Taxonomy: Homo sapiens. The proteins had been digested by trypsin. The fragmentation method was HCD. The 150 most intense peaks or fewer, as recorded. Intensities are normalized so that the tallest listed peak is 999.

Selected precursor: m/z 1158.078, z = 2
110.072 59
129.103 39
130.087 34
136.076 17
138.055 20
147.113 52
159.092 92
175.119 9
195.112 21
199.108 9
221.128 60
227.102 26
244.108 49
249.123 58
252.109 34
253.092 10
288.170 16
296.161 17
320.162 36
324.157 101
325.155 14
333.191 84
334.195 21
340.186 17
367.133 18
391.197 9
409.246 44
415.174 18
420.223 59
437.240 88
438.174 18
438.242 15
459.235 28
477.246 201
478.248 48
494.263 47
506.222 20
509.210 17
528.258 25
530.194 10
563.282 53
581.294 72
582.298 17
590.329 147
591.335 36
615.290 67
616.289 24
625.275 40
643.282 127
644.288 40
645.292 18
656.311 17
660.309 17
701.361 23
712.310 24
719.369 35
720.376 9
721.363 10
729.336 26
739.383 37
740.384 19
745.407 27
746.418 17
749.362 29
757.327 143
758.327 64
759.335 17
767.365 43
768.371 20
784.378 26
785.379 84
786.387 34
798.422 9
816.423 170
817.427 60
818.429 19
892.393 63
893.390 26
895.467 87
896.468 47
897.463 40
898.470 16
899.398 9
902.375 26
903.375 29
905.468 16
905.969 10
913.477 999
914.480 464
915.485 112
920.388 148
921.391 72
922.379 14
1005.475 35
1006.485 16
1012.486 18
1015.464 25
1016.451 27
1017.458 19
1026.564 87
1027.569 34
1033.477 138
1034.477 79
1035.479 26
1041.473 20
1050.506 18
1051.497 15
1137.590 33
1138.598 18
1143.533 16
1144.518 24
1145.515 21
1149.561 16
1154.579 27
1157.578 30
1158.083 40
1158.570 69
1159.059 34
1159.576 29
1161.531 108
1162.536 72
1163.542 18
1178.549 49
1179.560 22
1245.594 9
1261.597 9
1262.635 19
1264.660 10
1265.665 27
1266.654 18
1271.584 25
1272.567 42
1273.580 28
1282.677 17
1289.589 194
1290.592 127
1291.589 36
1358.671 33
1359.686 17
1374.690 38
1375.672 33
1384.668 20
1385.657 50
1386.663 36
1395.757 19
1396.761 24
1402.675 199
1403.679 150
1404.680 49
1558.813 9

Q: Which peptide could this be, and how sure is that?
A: TFAADHNYLQQLPPEIGSWK (confidence 0.99)

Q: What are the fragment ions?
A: immonium H 110.072, y1-H2O+ 129.103, y1-NH3+ 130.087, immonium Y 136.076, y1+ 147.113, immonium W 159.092, internal-PP 195.112, internal-PE-CO 199.108, a2+ 221.128, internal-PE 227.102, b2+ 249.123, internal-HN 252.109, internal-DH 253.092, b3+ 320.162, internal-PPE 324.157, y2+ 333.191, y2+ isotope 334.195, internal-PEI 340.186, internal-DHN 367.133, b4+ 391.197, internal-HNY 415.174, y3+ 420.223, internal-LPPE 437.240, internal-ADHN 438.174, internal-LPPE isotope 438.242, y4-H2O+ 459.235, y4+ 477.246, y4+ isotope 478.248, internal-PPEIG 494.263, b5+ 506.222, internal-HNYL 528.258, internal-PPEIGS 581.294, internal-PPEIGS isotope 582.298, y5+ 590.329, y5+ isotope 591.335, a6+ 615.290, a6+ isotope 616.289, b6-H2O+ 625.275, b6+ 643.282, b6+ isotope 644.288, b6+ 2nd isotope 645.292, y6-H2O+ 701.361, y6+ 719.369, y6+ isotope 720.376, b7+ 757.327, b7+ isotope 758.327, b7+ 2nd isotope 759.335, y7+ 816.423, y7+ isotope 817.427, y7+ 2nd isotope 818.429, a8+ 892.393, a8+ isotope 893.390, y8-H2O+ 895.467, y8-H2O+ isotope 896.468, b8-H2O+ 902.375, b8-H2O+ isotope 903.375, y15++ 905.468, y15++ isotope 905.969, y8+ 913.477, y8+ isotope 914.480, y8+ 2nd isotope 915.485, b8+ 920.388, b8+ isotope 921.391, a9+ 1005.475, a9+ isotope 1006.485, b9-H2O+ 1015.464, b9-NH3+ 1016.451, b9-NH3+ isotope 1017.458, y9+ 1026.564, y9+ isotope 1027.569, b9+ 1033.477, b9+ isotope 1034.477, b9+ 2nd isotope 1035.479, y10-NH3+ 1137.590, y10-NH3+ isotope 1138.598, precursor-NH3++ 1149.561, b10+ 1161.531, b10+ isotope 1162.536, b10+ 2nd isotope 1163.542, a11+ 1261.597, y11-H2O+ 1264.660, b11-H2O+ 1271.584, b11-NH3+ 1272.567, b11-NH3+ isotope 1273.580, y11+ 1282.677, b11+ 1289.589, b11+ isotope 1290.592, b11+ 2nd isotope 1291.589, b12-H2O+ 1384.668, b12-NH3+ 1385.657, b12-NH3+ isotope 1386.663, y12+ 1395.757, y12+ isotope 1396.761, b12+ 1402.675, b12+ isotope 1403.679, b12+ 2nd isotope 1404.680, y13+ 1558.813

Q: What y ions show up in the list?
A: y1, y2, y3, y4, y5, y6, y7, y8, y9, y11, y12, y13 and y15.